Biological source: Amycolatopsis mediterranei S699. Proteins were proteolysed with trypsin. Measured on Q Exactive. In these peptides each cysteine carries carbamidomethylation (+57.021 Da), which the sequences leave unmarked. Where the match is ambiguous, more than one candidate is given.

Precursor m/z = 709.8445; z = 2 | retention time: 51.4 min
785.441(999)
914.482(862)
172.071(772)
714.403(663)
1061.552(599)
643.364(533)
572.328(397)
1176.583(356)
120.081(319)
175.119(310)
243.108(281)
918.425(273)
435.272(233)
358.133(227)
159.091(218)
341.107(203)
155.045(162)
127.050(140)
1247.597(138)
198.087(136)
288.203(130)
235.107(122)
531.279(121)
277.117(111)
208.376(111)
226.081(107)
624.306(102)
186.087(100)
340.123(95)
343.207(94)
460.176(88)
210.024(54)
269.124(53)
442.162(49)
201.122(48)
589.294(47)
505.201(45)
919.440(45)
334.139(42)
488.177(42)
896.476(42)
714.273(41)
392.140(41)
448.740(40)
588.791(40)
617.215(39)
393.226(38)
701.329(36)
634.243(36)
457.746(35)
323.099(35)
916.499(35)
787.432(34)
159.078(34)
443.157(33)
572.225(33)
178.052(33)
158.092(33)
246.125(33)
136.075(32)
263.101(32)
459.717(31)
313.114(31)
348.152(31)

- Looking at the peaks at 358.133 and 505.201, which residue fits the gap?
  Spacing 147.068 -> phenylalanine (F), residue mass 147.068.

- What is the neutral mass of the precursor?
  Taking the proton mass 1.00728 off the m/z and then multiplying by 2 gives 1417.674 Da.

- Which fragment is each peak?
  y(1) at 175.119 | y(2) at 288.203 | y(3) at 435.272 | y(4) at 572.328 | y(5) at 643.364 | y(6) at 714.403 | y(7) at 785.441 | y(7)^2 at 393.226 | y(8) at 914.482 | y(8)^2 at 457.746 | y(9) at 1061.552 | y(9)^2 at 531.279 | y(10) at 1176.583 | y(10)^2 at 588.791 | y(11) at 1247.597 | y(11)^2 at 624.306 | b(2) at 172.071 | b(3) at 243.108 | b(4) at 358.133 | b(5) at 505.201 | b(6) at 634.243 | y(1)-NH3 at 158.092 | y(8)-H2O at 896.476 | y(8)-H2O^2 at 448.740 | b(2)-NH3 at 155.045 | b(3)-NH3 at 226.081 | b(4)-H2O at 340.123 | b(4)-NH3 at 341.107 | b(5)-NH3 at 488.177 | b(6)-NH3 at 617.215 | prec-NH3^2 at 701.329 | internal-NA at 186.087 | internal-DF-CO at 235.107 | internal-DF at 263.101 | internal-FE at 277.117 | internal-ADF at 334.139 | internal-FEA at 348.152 | imm(F) at 120.081 | y(10)^2 isotope at 589.294

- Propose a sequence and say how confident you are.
  GNADFEAAAHFIR, near certain, 99%

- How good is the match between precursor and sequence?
  m/z calculated: 709.8442. Resulting error: +0.4 ppm.

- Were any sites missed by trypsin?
  It has none.

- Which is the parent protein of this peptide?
  Catalase-peroxidase (katG, A0A9R0NXZ1), residues 257 to 269.

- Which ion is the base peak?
  m/z 785.441 is y(7): the last 7 residues (AAAHFIR), charge 1+.